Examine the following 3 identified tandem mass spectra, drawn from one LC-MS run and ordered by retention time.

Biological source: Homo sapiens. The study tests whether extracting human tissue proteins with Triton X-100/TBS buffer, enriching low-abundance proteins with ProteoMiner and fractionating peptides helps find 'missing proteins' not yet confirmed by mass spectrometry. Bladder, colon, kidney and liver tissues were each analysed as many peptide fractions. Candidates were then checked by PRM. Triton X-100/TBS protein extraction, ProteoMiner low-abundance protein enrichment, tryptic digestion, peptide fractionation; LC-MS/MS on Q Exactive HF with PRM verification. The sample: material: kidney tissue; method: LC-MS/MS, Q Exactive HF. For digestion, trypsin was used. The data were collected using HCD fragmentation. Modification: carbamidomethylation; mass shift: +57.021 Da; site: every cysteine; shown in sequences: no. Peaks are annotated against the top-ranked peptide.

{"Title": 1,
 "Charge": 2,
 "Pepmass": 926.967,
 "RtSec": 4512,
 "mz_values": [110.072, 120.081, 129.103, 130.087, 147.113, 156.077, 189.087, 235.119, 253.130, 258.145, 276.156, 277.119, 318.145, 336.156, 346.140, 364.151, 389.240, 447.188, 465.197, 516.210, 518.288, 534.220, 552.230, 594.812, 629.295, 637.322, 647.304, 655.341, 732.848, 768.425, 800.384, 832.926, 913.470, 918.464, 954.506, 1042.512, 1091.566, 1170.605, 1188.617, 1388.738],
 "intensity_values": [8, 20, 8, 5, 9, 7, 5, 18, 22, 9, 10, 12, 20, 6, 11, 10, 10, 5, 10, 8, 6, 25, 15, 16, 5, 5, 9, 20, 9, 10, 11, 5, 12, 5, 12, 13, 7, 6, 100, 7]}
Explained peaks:
m/z 147.113: y1+
m/z 276.156: y2+
m/z 389.240: y3+
m/z 655.341: y5+
m/z 768.425: y6+
m/z 954.506: y7+
m/z 1091.566: y8+
m/z 1188.617: y9+
m/z 594.812: y9++
m/z 1388.738: y11+
m/z 832.926: y13++
m/z 189.087: b2+
m/z 336.156: b3+
m/z 465.197: b4+
m/z 552.230: b5+
m/z 732.848: b12++
m/z 129.103: y1-H2O+
m/z 130.087: y1-NH3+
m/z 258.145: y2-H2O+
m/z 1170.605: y9-H2O+
m/z 318.145: b3-H2O+
m/z 447.188: b4-H2O+
m/z 534.220: b5-H2O+
m/z 647.304: b6-H2O+
m/z 235.119: internal PH
m/z 277.119: internal FE
m/z 346.140: internal FES-H2O
m/z 364.151: internal FES
m/z 800.384: internal PHWIHE
m/z 110.072: immonium H
m/z 120.081: immonium F
Ranking: {"STFESIPHWIHEIEK": "firm"}
Chemical formula: C86H125N21O25
Bonds covered: 12 of 14

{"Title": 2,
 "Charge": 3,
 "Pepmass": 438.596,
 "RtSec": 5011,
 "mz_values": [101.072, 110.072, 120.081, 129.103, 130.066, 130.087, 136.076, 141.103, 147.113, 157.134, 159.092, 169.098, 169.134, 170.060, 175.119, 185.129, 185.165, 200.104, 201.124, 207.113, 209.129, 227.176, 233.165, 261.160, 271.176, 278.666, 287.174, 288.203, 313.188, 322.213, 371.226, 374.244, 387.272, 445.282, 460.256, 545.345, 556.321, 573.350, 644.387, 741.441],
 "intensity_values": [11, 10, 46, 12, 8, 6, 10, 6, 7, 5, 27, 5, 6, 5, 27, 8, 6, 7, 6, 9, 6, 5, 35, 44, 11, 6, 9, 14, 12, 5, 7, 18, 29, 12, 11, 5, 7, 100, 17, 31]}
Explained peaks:
m/z 175.119: y1+
m/z 288.203: y2+
m/z 387.272: y3+
m/z 644.387: y5+
m/z 371.226: y6++
m/z 261.160: b2+
m/z 374.244: b3+
m/z 445.282: b4+
m/z 271.176: y2-NH3+
m/z 278.666: y4-NH3++
m/z 233.165: a2+
m/z 141.103: internal PA-CO
m/z 157.134: internal IA-CO
m/z 169.098: internal PA
m/z 185.129: internal IA
m/z 200.104: internal AQ
m/z 313.188: internal IAQ
m/z 460.256: internal FIAQ
m/z 101.072: immonium Q
m/z 120.081: immonium F
m/z 159.092: immonium W
Ranking: {"IFIAQPAWVLR": "firm"}
Chemical formula: C65H100N16O13
Bonds covered: 8 of 10

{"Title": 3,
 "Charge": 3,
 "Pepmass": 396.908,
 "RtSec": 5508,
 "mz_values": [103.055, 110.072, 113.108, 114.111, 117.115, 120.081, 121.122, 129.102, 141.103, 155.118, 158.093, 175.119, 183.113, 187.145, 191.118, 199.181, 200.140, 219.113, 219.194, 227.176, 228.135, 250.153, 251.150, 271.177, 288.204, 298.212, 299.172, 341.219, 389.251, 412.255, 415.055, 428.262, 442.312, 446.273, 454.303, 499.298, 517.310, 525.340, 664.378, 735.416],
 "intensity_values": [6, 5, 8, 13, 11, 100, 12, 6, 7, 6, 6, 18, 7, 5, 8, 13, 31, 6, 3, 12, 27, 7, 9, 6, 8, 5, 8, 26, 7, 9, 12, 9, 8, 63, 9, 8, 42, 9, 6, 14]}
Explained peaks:
m/z 175.119: y1+
m/z 288.204: y2+
m/z 389.251: y3+
m/z 446.273: y4+
m/z 517.310: y5+
m/z 664.378: y6+
m/z 735.416: y7+
m/z 228.135: b2+
m/z 341.219: b3+
m/z 454.303: b4+
m/z 525.340: b5+
m/z 158.093: y1-NH3+
m/z 271.177: y2-NH3+
m/z 428.262: y4-H2O+
m/z 499.298: y5-H2O+
m/z 250.153: y5-H2O++
m/z 200.140: a2+
m/z 191.118: internal AF-CO
m/z 199.181: internal II-CO
m/z 219.113: internal AF
m/z 227.176: internal II
m/z 298.212: internal ILA
m/z 120.081: immonium F
Ranking: {"NIILAFAGTLR": "firm"}
Chemical formula: C55H93N15O14
Bonds covered: 9 of 10